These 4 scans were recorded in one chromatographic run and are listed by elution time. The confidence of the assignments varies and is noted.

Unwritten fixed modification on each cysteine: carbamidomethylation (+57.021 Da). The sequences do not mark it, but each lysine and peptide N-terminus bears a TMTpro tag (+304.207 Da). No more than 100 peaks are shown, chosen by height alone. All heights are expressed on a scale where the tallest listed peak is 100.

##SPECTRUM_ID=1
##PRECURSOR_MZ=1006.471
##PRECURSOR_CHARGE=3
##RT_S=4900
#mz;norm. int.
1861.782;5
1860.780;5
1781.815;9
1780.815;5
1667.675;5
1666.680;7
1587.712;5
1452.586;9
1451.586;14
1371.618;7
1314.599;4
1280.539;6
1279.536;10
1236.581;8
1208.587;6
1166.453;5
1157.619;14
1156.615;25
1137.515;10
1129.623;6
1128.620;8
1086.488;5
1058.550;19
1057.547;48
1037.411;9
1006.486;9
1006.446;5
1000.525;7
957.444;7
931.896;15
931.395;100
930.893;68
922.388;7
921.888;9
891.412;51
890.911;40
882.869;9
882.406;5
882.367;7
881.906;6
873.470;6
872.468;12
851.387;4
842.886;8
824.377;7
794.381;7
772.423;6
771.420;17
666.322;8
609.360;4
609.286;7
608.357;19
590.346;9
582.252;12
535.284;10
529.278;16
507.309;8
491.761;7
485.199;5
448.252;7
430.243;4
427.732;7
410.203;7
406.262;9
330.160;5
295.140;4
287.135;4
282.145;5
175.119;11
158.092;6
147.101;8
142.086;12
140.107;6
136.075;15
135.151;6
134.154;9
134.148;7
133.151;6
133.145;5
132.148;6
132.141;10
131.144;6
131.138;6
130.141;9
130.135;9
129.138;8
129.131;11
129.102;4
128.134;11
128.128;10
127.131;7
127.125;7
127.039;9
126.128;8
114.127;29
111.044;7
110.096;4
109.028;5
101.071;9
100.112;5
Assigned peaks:
- 175.12: y_1
- 448.25: y_4
- 535.28: y_5
- 666.32: y_6
- 794.38: y_7
- 1037.41: y_8
- 1166.45: y_9
- 1279.54: y_10
- 1451.59: y_12
- 1666.68: y_14
- 882.37: y_15(2+)
- 1860.78: y_16
- 930.89: y_16(2+)
- 406.26: b_1
- 507.31: b_2
- 608.36: b_3
- 771.42: b_4
- 872.47: b_5
- 1000.53: b_6
- 1057.55: b_7
- 1156.62: b_8
- 158.09: y_1-NH3
- 430.24: y_4-H2O
- 921.89: y_16-H2O(2+)
- 590.35: b_3-H2O
- 1128.62: a_8
- 282.15: int. PPS
- 287.14: int. TQG
- 410.20: int. PPSQ
- 485.20: int. PSQGD
- 582.25: int. PPSQGD
- 101.07: immonium Q
- 136.08: immonium Y
- 126.13: reporter ion
- 127.13: reporter ion
- 127.13: reporter ion
- 128.13: reporter ion
- 128.13: reporter ion
- 129.13: reporter ion
- 129.14: reporter ion
- 130.14: reporter ion
- 130.14: reporter ion
- 131.14: reporter ion
- 131.14: reporter ion
- 132.14: reporter ion
- 132.15: reporter ion
- 133.15: reporter ion
- 133.15: reporter ion
- 134.15: reporter ion
- 134.15: reporter ion
- 135.15: reporter ion
- 609.36: b_3 iso1
- 772.42: b_4 iso1
- 873.47: b_5 iso1
- 882.87: y_15(2+) iso1
- 922.39: y_16-H2O(2+) iso1
- 931.40: y_16(2+) iso1
- 931.90: y_16(2+) iso2
- 1058.55: b_7 iso1
- 1129.62: a_8 iso1
- 1157.62: b_8 iso1
- 1280.54: y_10 iso1
- 1452.59: y_12 iso1
- 1667.68: y_14 iso1
- 1861.78: y_16 iso1
Top candidate: TTTYTQGVPPSQGDLEY[+79.9663]QMSTTAR as its M+1 isotope
How sure: 95%
Also possible: nothing close
Share of listed intensity explained: 69%; Protein's organism: Homo sapiens; Residues the ladder does not order: S11-Q12, G13-D14, T21-A23

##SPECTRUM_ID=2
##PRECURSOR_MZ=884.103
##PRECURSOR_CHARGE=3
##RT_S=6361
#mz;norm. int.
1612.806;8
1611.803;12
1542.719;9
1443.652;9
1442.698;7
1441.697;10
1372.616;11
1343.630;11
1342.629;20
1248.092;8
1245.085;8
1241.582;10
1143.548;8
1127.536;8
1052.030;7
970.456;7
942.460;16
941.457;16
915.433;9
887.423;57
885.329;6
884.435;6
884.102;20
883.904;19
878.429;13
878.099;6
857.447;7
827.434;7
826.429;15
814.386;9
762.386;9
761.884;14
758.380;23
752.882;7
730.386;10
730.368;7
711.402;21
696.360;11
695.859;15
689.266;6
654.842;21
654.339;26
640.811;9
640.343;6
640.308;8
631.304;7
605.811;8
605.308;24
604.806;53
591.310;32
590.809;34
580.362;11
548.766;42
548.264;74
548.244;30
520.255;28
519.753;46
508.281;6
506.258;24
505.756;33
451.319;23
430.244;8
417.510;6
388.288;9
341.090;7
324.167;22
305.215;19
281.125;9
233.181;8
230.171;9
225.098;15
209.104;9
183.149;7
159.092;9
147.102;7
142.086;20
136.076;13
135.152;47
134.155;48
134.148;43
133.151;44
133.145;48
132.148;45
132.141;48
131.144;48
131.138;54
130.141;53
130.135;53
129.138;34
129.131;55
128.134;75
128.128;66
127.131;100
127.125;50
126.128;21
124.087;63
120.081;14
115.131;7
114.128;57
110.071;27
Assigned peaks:
- 451.32: y_1
- 580.36: y_2
- 711.40: y_3
- 826.43: y_4
- 941.46: y_5
- 1127.54: y_6
- 1241.58: y_7
- 1342.63: y_8
- 548.24: b_1
- 758.38: b_3
- 887.42: b_4
- 654.34: b_8(2+)
- 761.88: b_10(2+)
- 695.86: b_9-H2O(2+)
- 752.88: b_10-H2O(2+)
- 730.39: a_3
- 878.10: prec-NH3(3+)
- 110.07: immonium H
- 136.08: immonium Y
- 159.09: immonium W
- 305.22: cleaved tag
- 126.13: reporter ion
- 127.13: reporter ion
- 127.13: reporter ion
- 128.13: reporter ion
- 128.13: reporter ion
- 129.13: reporter ion
- 129.14: reporter ion
- 130.14: reporter ion
- 130.14: reporter ion
- 131.14: reporter ion
- 131.14: reporter ion
- 132.14: reporter ion
- 132.15: reporter ion
- 133.15: reporter ion
- 133.15: reporter ion
- 134.15: reporter ion
- 134.16: reporter ion
- 135.15: reporter ion
- 654.84: b_8(2+) iso1
- 696.36: b_9-H2O(2+) iso1
- 762.39: b_10(2+) iso1
- 827.43: y_4 iso1
- 878.43: prec-NH3(3+) iso1
- 942.46: y_5 iso1
- 1343.63: y_8 iso1
Top candidate: Y[+79.9663]PIEHGIITNWDDMEK as its M+1 isotope
How sure: 99%
Also possible: nothing close
Share of listed intensity explained: 61%; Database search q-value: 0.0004; Residues the ladder does not order: P2-I3, H5-I8

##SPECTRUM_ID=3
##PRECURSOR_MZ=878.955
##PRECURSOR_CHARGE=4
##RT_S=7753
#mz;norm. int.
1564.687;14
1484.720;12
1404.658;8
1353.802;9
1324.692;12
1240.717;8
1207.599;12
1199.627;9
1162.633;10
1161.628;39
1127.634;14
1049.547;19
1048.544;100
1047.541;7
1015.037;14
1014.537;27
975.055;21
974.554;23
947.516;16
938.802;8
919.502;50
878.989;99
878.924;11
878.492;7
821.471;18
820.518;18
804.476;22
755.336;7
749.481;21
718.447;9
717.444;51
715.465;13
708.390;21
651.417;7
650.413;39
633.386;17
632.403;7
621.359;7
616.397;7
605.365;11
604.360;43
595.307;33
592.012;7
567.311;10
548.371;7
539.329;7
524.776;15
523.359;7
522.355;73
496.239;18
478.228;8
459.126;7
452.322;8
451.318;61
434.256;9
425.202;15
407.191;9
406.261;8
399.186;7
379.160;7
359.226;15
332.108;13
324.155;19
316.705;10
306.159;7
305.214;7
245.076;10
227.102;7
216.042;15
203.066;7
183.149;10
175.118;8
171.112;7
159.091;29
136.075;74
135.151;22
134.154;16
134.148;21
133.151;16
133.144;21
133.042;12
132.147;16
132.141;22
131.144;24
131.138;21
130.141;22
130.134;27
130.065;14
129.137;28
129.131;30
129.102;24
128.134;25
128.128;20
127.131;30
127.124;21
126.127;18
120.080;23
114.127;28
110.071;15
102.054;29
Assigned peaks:
- 451.32: y_1
- 522.36: y_2
- 650.41: y_3
- 749.48: y_4
- 820.52: y_5
- 1127.63: y_8
- 1240.72: y_9
- 1353.80: y_10
- 1014.54: y_16(2+)
- 434.26: b_1
- 604.36: b_3
- 717.44: b_4
- 804.48: b_5
- 919.50: b_6
- 1048.54: b_7
- 1161.63: b_8
- 1324.69: b_9
- 1484.72: b_10
- 632.40: y_3-H2O
- 633.39: y_3-NH3
- 406.26: a_1
- 171.11: int. GI
- 203.07: int. SD
- 227.10: int. PE
- 245.08: int. DE
- 324.16: int. PPE
- 332.11: int. SDE
- 379.16: int. GSYA
- 102.05: immonium E
- 133.04: immonium C(cam)
- 136.08: immonium Y
- 305.21: cleaved tag
- 126.13: reporter ion
- 127.12: reporter ion
- 127.13: reporter ion
- 128.13: reporter ion
- 128.13: reporter ion
- 129.13: reporter ion
- 129.14: reporter ion
- 130.13: reporter ion
- 130.14: reporter ion
- 131.14: reporter ion
- 131.14: reporter ion
- 132.14: reporter ion
- 132.15: reporter ion
- 133.14: reporter ion
- 133.15: reporter ion
- 134.15: reporter ion
- 134.15: reporter ion
- 135.15: reporter ion
- 452.32: y_1 iso1
- 523.36: y_2 iso1
- 605.37: b_3 iso1
- 651.42: y_3 iso1
- 718.45: b_4 iso1
- 1015.04: y_16(2+) iso1
- 1049.55: b_7 iso1
- 1162.63: b_8 iso1
Top candidate: EGILSDEIYCPPET[+79.9663]AVLLGSYAVQAK as its M+1 isotope
How sure: 45%
Also possible: EGILSDEIY[+79.9663]CPPETAVLLGSYAVQAK as its M+1 isotope, probability 30%; EGILSDEIYCPPETAVLLGSY[+79.9663]AVQAK as its M+1 isotope, probability 25%
Protein's organism: Homo sapiens

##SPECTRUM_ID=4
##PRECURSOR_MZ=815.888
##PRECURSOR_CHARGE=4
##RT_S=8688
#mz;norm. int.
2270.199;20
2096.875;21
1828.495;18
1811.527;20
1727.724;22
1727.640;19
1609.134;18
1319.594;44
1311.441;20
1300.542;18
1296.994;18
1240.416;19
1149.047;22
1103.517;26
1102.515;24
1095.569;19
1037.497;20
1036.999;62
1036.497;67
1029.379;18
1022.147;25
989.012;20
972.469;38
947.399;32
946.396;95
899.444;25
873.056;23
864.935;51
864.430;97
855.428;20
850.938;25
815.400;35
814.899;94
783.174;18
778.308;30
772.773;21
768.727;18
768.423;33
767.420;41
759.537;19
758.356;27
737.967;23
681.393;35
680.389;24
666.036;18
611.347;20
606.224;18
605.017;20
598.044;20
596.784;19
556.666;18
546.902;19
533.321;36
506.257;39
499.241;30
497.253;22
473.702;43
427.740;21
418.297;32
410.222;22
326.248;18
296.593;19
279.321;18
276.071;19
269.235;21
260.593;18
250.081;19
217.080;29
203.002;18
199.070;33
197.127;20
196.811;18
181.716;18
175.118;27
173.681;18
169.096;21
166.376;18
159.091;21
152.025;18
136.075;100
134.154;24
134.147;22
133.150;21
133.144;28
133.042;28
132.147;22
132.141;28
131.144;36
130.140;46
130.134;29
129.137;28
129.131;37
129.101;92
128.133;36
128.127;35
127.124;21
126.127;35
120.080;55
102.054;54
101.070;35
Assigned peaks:
- 175.12: y_1
- 606.22: y_4
- 778.31: y_6
- 946.40: y_8
- 473.70: y_8(2+)
- 418.30: b_1
- 758.36: b_11(2+)
- 864.43: b_13(2+)
- 972.47: b_15(2+)
- 1036.50: b_16(2+)
- 855.43: b_13-H2O(2+)
- 1149.05: b_18-NH3(2+)
- 101.07: immonium Q
- 102.05: immonium E
- 136.08: immonium Y
- 126.13: reporter ion
- 127.12: reporter ion
- 128.13: reporter ion
- 128.13: reporter ion
- 129.13: reporter ion
- 129.14: reporter ion
- 130.13: reporter ion
- 130.14: reporter ion
- 131.14: reporter ion
- 132.14: reporter ion
- 132.15: reporter ion
- 133.14: reporter ion
- 133.15: reporter ion
- 134.15: reporter ion
- 134.15: reporter ion
- 864.94: b_13(2+) iso1
- 947.40: y_8 iso1
- 1037.00: b_16(2+) iso1
- 1037.50: b_16(2+) iso2
Top candidate: LGPGGLDDRY[+79.9663]SLVSEQLEPAATSTY[+79.9663]R as its M+1 isotope
How sure: 55%
Also possible: nothing close

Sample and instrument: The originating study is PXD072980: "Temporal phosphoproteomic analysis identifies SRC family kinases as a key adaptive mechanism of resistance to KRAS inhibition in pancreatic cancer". Organism of origin: Homo sapiens. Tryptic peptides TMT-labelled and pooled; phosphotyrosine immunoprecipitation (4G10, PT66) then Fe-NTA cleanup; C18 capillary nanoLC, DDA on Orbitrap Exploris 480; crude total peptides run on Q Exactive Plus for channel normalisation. Experimental condition: strain: Panc 04.03; material: pancreatic cancer cells. Digest: trypsin. Acquisition: HCD on Orbitrap Exploris 480.